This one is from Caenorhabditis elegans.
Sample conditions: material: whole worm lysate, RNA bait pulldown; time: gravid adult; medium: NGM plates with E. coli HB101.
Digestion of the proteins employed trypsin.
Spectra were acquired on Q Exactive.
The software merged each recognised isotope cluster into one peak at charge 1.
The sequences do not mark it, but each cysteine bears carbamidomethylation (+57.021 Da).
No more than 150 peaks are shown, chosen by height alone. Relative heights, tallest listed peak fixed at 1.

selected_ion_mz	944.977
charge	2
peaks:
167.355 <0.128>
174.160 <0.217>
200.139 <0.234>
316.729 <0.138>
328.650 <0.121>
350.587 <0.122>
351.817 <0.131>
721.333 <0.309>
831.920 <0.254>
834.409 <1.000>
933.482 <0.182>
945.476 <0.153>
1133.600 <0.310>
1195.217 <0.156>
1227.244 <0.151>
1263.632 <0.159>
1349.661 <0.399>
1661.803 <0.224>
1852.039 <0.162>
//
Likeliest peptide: NLPSQSESLVLADTMQR
Confidence: 0.90
Mods: none
Formula: C78H133N23O29S
Backbone bonds with an ion: 6 of 16
Organism: Caenorhabditis elegans
Observed mass: 1887.939 Da
Stretches of unproven order: N1-L2, P3-Q5, S6-E7, S8-L9, A12-R17
Peak annotations: {"200.14": "a2+", "721.33": "y6+", "834.41": "y7+", "933.48": "y8+", "1133.60": "y10+", "1349.66": "y12+", "1661.80": "y15+"}